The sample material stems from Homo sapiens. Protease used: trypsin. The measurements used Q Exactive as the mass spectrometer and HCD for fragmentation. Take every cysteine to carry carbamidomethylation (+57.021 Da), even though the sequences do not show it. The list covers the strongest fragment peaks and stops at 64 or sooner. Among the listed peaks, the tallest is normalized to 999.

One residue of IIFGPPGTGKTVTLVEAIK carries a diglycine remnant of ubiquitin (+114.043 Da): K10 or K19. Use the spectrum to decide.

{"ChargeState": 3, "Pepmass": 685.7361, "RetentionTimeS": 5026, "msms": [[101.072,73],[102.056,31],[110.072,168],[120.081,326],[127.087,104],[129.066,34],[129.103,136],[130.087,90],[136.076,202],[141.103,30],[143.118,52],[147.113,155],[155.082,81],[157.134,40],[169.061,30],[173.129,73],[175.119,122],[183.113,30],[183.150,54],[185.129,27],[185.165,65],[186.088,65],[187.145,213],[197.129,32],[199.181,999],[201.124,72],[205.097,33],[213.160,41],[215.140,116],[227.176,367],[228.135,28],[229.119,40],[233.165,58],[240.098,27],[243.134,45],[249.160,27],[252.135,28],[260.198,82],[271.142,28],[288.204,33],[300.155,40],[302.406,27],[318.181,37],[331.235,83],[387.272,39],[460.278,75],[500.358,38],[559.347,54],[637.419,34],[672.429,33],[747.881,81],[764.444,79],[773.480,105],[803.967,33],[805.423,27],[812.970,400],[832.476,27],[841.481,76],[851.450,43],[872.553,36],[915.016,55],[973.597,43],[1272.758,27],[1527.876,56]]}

Ion evidence (y1 at 147.113, y3 at 331.235 and y7 at 773.480) fits K10, not K19. The modification lies on K10, hence IIFGPPGTGK[GG]TVTLVEAIK.

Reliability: firm
Interpreted peaks: 102.06 [Imm-E], 120.08 [Imm-F], 127.09 [int(GP-28)], 129.10 [y1-18], 130.09 [y1-17], 147.11 [y1], 155.08 [int(GP)], 157.13 [int(AI-28)], 173.13 [int(TV-28)], 183.11 [int(TV-18)], 185.13 [int(AI)], 185.17 [int(LV-28)], 187.15 [int(TL-28)], 197.13 [int(TL-18)], 199.18 [a2], 201.12 [int(TV)], 205.10 [int(FG)], 213.16 [int(LV)], 215.14 [int(TL)], 227.18 [b2], 229.12 [int(VE)], 252.14 [int(GPP)], 260.20 [y2], 300.16 [int(VEA)], 318.18 [int(IFG)], 331.24 [y3], 460.28 [y4], 559.35 [y5], 672.43 [y6], 764.44 [y14^2], 773.48 [y7], 803.97 [y15-18^2], 812.97 [y15^2], 832.48 [y16-18^2], 841.48 [y16^2], 872.55 [y8], 915.02 [y17^2], 973.60 [y9], 1272.76 [y11], 1527.88 [y14]